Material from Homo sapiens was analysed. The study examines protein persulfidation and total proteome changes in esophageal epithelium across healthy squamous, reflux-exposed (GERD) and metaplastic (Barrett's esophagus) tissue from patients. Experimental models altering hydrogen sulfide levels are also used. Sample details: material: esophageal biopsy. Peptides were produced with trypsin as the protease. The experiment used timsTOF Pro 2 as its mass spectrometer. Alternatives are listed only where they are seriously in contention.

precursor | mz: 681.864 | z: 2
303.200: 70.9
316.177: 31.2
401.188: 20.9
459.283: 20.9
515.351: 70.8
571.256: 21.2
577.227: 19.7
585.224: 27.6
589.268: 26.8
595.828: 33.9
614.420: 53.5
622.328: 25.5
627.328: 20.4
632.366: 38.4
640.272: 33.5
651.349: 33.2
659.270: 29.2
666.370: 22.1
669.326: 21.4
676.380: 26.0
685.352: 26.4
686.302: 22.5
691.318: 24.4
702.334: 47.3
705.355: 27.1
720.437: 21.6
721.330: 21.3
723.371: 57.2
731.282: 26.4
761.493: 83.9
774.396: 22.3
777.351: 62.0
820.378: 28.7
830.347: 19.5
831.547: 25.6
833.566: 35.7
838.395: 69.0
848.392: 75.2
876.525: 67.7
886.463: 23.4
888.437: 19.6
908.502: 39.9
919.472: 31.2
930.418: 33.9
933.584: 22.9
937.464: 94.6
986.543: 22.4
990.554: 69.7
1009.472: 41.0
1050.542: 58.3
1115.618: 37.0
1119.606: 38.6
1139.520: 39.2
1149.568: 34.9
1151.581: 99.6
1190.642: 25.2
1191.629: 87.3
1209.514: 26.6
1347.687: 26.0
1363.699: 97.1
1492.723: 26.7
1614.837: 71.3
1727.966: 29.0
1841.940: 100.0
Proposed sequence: TAAENDFVVLKK[Formyl] - 45%; else TAAENDFVVLK[Formyl]K - 45%
The peaks do not settle the modification site.
From protein: Keratin, type II cytoskeletal 4 (KRT4, P19013)
Location: 235-246
Precursor neutral mass: 1361.713 Da
Ion assignments under the best match:
| m/z | ion |
|---|---|
| 761.493 | y6 |
| 848.392 | b8 |
| 303.200 | y2 |
| 515.351 | y4 |
| 990.554 | y8 |
| 876.525 | y7 |
| 614.420 | y5 |
| 1119.606 | y9 |
| 930.418 | b9-NH3 |
| 595.828 | y10^2 |
| 585.224 | b6-NH3 |
| 622.328 | y11-H2O^2 |
| 1190.642 | y10 |